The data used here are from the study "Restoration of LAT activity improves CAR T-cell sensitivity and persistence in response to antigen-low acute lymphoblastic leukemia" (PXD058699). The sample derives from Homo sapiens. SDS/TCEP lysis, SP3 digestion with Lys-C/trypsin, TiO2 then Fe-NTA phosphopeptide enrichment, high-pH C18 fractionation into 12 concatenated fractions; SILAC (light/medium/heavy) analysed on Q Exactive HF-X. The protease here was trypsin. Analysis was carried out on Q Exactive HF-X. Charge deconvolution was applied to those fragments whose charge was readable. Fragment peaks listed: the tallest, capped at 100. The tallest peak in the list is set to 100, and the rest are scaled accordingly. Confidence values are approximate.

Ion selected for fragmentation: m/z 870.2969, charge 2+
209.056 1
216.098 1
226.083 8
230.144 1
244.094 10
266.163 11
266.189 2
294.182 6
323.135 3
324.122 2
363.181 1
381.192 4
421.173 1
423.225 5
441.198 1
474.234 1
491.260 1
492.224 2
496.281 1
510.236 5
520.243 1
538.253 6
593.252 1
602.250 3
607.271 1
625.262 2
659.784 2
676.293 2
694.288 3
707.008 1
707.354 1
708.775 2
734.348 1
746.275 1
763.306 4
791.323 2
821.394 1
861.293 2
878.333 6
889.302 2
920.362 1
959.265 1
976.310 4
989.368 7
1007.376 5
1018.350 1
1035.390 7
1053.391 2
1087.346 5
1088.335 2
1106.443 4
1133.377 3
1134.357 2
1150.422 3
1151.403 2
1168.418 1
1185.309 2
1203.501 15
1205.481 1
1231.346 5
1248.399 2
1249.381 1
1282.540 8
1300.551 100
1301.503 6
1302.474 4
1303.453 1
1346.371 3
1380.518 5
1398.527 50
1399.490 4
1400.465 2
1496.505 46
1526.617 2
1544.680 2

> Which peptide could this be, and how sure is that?
ENPPVEDS(+79.97)S(+79.97)DEDDK(+4.03) (98%)

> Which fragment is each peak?
| m/z | ion |
|---|---|
| 266.163 | y2+ |
| 381.192 | y3+ |
| 510.236 | y4+ |
| 625.262 | y5+ |
| 959.265 | y7+ |
| 1496.505 | y12+ |
| 244.094 | b2+ |
| 363.181 | y3-H2O+ |
| 492.224 | y4-H2O+ |
| 694.288 | y6-H3PO4+ |
| 976.310 | y8-H3PO4+ |
| 1185.309 | y9-H2O+ |
| 1398.527 | y12-H3PO4+ |
| 226.083 | b2-H2O+ |
| 323.135 | b3-H2O+ |
| 324.122 | b3-NH3+ |
| 421.173 | b4-NH3+ |
| 520.243 | b5-NH3+ |
| 216.098 | a2+ |
| 861.293 | precursor-H2O++ |
| 294.182 | PPV internal |
| 423.225 | PPVE internal |
| 441.198 | PVED internal |
| 538.253 | PPVED internal |

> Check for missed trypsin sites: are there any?
None.

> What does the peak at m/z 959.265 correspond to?
m/z 959.265 is labelled y7+, which refers to the last 7 residues (SSDEDDK), charge 1+.

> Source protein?
Dolichyl-diphosphooligosaccharide--protein glycosyltransferase subunit STT3B (STT3B, Q8TCJ2), residues 491 to 504.

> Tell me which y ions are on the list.
y2, y3, y4, y5, y7 and y12.